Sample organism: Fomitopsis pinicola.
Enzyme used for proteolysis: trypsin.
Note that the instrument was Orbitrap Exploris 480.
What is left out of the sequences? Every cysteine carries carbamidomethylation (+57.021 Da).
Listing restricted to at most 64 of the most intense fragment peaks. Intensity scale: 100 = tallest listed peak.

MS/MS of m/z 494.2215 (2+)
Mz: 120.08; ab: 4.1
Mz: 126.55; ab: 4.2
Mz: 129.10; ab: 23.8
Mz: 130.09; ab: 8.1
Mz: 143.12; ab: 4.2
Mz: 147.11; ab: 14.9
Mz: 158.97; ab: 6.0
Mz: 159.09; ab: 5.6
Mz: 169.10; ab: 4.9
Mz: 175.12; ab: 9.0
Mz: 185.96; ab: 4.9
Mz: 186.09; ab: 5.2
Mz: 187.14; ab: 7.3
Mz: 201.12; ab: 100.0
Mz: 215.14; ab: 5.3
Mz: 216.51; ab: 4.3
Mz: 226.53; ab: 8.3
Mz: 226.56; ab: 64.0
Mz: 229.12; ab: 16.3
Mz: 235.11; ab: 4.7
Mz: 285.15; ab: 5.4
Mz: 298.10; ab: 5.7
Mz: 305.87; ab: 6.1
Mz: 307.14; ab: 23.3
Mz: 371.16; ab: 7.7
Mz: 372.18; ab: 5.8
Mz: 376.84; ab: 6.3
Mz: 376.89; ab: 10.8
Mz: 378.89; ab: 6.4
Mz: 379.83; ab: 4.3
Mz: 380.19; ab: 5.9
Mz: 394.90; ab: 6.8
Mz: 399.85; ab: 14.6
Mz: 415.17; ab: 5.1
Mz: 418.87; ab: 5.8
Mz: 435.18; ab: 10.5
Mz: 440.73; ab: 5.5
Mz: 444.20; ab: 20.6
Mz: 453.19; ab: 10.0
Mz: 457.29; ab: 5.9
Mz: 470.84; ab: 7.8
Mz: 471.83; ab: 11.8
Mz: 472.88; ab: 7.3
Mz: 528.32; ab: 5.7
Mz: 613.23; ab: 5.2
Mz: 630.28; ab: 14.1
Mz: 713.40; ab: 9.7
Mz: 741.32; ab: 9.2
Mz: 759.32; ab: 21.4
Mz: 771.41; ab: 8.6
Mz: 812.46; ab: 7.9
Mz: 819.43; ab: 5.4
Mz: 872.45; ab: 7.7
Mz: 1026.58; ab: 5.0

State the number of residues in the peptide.
Its length is 7 residues.

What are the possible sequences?
DIEWHCK
Est. probability: 0.99
Next best: none

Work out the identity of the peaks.
y1-18 129.10
y1-17 130.09
y1 147.11
W immonium 159.09
a2 201.12
b2 229.12
y2 307.14
y5-18^2 371.16
int(EWH-18) 435.18
y3 444.20
int(EWH) 453.19
y4 630.28
y5-18 741.32
y5 759.32
Likely co-fragmented peptide: VGQAVDVVGQAGKPR, charge 3, m/z 494.28; its peaks: y1 175.12, b3 285.15, y4 457.29, y5 528.32, y7 713.40